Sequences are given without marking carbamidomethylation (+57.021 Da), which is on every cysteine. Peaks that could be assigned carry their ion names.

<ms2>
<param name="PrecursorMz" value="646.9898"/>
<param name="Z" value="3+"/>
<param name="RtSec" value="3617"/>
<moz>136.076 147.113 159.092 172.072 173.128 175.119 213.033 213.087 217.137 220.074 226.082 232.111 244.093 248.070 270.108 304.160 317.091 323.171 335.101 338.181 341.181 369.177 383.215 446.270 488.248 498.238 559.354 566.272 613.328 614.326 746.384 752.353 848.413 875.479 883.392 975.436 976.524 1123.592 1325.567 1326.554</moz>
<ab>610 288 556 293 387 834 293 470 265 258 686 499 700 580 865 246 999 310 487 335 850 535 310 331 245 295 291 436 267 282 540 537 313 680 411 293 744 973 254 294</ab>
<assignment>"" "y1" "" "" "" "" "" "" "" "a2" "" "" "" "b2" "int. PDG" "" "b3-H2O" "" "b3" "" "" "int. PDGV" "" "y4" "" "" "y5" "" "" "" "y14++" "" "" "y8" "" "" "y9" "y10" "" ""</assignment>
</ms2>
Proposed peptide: SCSIPDGVFTGCVLNGKK (confidence 90%)
Modifications: only the fixed ones; Molecular formula: C82H135N23O27S2; Mass error: +7.0 ppm; Explained intensity: 40%; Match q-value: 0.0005; Measured neutral mass: 1937.948 Da; Order not fixed by the main ion series: S1-C2, P5-V8, G11-V13, N15-K17

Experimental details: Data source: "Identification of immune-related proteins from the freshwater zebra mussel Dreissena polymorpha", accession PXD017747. Taxon: Dreissena polymorpha. Digestion enzyme: trypsin. The peptides were measured on Q Exactive HF.